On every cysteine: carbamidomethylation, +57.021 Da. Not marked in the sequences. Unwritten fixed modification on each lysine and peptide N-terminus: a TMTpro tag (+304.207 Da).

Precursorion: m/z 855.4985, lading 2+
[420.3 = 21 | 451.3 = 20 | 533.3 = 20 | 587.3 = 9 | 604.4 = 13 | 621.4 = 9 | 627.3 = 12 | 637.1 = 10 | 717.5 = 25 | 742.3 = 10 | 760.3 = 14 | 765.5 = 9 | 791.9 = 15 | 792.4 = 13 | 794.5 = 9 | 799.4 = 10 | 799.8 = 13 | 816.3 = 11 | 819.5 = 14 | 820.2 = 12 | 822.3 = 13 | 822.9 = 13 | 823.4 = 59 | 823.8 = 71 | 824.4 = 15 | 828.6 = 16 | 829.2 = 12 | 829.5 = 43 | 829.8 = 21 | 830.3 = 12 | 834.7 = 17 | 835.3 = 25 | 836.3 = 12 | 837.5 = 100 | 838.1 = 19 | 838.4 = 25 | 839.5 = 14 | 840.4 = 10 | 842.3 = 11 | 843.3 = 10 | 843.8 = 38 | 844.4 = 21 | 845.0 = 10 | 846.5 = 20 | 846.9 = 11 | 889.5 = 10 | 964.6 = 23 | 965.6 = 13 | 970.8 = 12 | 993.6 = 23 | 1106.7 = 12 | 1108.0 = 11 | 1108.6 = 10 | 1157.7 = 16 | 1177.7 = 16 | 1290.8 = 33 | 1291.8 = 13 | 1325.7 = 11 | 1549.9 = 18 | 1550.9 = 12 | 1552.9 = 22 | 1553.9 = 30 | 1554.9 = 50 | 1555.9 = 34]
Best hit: DLALFFSLNPIR
Certainty: 99%
Alternatives: none close
Elemental formula: C75[13C]7H129N17[15N]2O20
Theoretical neutral mass: 1708.9837 Da
Precursor error: -0.7 ppm
Backbone bonds with an ion: 5 of 11
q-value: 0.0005
Protein's organism: Homo sapiens
Neutral mass: 1708.982 Da
Residues the ladder does not order: F5-N9, P10-R12
Ion assignments:
[420.3 = 21 [b1] | 451.3 = 20 [?] | 533.3 = 20 [b2] | 587.3 = 9 [?] | 604.4 = 13 [b3] | 621.4 = 9 [?] | 627.3 = 12 [?] | 637.1 = 10 [?] | 717.5 = 25 [b4] | 742.3 = 10 [?] | 760.3 = 14 [?] | 765.5 = 9 [?] | 791.9 = 15 [?] | 792.4 = 13 [?] | 794.5 = 9 [?] | 799.4 = 10 [?] | 799.8 = 13 [?] | 816.3 = 11 [?] | 819.5 = 14 [?] | 820.2 = 12 [?] | 822.3 = 13 [?] | 822.9 = 13 [?] | 823.4 = 59 [?] | 823.8 = 71 [?] | 824.4 = 15 [?] | 828.6 = 16 [?] | 829.2 = 12 [?] | 829.5 = 43 [y7-NH3] | 829.8 = 21 [?] | 830.3 = 12 [?] | 834.7 = 17 [?] | 835.3 = 25 [?] | 836.3 = 12 [?] | 837.5 = 100 [?] | 838.1 = 19 [?] | 838.4 = 25 [?] | 839.5 = 14 [?] | 840.4 = 10 [?] | 842.3 = 11 [?] | 843.3 = 10 [?] | 843.8 = 38 [?] | 844.4 = 21 [?] | 845.0 = 10 [?] | 846.5 = 20 [?] | 846.9 = 11 [?] | 889.5 = 10 [?] | 964.6 = 23 [?] | 965.6 = 13 [?] | 970.8 = 12 [?] | 993.6 = 23 [y8] | 1106.7 = 12 [y9] | 1108.0 = 11 [?] | 1108.6 = 10 [?] | 1157.7 = 16 [?] | 1177.7 = 16 [y10] | 1290.8 = 33 [y11] | 1291.8 = 13 [y11+i] | 1325.7 = 11 [b9] | 1549.9 = 18 [?] | 1550.9 = 12 [?] | 1552.9 = 22 [?] | 1553.9 = 30 [?] | 1554.9 = 50 [?] | 1555.9 = 34 [?]]

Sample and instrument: The sample was obtained from Homo sapiens. Sample details: strain: Ramos; material: cells; extract: streptavidin enrichment of probe-labelled proteins (protein-directed ABPP); method: TMT multiplex, MS3, Orbitrap; multiplexed conditions: DMSO or competitors FWG-1A, FWG-1B, FWG-2A, FWG-2B (50 µM, 3 h) followed by alkyne probes FWG-3A, FWG-3B, FWG-4A, FWG-4B (10 µM, 1 h); fraction: 01. Digestion protease: trypsin. The technique used to fragment the peptides was CID. Fragment tolerance: 0.5 m/z.